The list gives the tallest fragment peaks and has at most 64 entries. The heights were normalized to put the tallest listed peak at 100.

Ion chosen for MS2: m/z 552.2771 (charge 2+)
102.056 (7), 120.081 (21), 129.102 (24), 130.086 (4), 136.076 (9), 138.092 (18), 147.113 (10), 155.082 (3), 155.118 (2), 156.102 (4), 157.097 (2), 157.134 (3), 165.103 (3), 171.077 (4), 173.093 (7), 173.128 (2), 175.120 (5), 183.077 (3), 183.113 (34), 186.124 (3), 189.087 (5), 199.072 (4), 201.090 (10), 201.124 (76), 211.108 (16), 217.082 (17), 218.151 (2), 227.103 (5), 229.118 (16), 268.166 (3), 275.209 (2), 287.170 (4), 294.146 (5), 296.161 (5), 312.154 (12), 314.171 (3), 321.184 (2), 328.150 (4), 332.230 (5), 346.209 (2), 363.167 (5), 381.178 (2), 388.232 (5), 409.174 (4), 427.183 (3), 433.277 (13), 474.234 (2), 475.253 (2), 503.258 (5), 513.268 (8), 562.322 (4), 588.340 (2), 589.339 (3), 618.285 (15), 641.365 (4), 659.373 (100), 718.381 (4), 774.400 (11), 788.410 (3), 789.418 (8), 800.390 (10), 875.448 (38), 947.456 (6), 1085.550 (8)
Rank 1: EVTDPETGKK [fairly high]
Modified residues: none
Elemental formula: C46H78N12O19
Calculated mass: 1102.5506 Da
Precursor mass error: -9.9 ppm
Matched intensity: 63%
Bonds covered: 8 of 9
Observed mass: 1102.540 Da
Order taken from the database: E1-V2
Assignments:
  147.113 y1 +K
  275.209 y2 +K
  332.230 y3 +G
  433.277 y4 +T
  562.322 y5 +E
  659.373 y6 +P
  774.400 y7 +D
  875.448 y8 +T
  229.118 b2 +EV
  129.102 y1-18
  130.086 y1-17
  641.365 y6-18
  321.184 y6-18^2
  211.108 b2-18
  312.154 b3-18
  427.183 b4-18
  102.056 a1
  201.124 a2
  186.124 int. GK
  189.087 int. TD-28
  199.072 int. TD-18
  217.082 int. TD
  227.103 int. PE
  287.170 int. TGK
  328.150 int. PET
  513.268 int. PETGK

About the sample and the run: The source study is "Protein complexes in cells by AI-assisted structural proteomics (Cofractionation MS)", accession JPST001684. Taxonomy: Bacillus subtilis subsp. subtilis str. 168. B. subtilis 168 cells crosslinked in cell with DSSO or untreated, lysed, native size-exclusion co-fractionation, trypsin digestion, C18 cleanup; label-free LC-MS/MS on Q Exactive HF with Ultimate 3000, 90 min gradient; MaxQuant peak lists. Conditions of this sample: strain: 168. Proteins were digested with trypsin.